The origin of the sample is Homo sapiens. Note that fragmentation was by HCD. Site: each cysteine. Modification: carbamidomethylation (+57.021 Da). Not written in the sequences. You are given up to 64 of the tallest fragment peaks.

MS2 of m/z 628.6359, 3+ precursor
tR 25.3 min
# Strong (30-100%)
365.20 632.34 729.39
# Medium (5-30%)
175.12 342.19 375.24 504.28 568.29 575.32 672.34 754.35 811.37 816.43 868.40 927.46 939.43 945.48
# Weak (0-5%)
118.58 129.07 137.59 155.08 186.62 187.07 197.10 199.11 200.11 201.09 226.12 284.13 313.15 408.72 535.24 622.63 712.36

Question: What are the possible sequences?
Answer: GRQPEGEGGAESPGAESLR
Probability: 99%
Other candidates: n/a

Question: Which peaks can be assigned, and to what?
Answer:
| m/z | ion |
|---|---|
| 729.39 | y7 |
| 632.34 | y6 |
| 365.20 | y7^2 |
| 816.43 | y8 |
| 375.24 | y3 |
| 575.32 | y5 |
| 754.35 | b7 |
| 939.43 | b10 |
| 568.29 | b5 |
| 868.40 | b9 |
| 504.28 | y4 |
| 342.19 | b3 |
| 945.48 | y9 |
| 927.46 | y9-H2O |
| 811.37 | b8 |
| 175.12 | y1 |
| 284.13 | internal-PEG |
| 622.63 | parent-H2O^3 |
| 187.07 | internal-EG |
| 712.36 | y7-NH3 |
| 155.08 | internal-PG |
| 197.10 | b2-NH3 |
| 408.72 | y8^2 |
| 313.15 | b6^2 |
| 226.12 | internal-QP |
| 201.09 | internal-AE |
| 129.07 | internal-GA |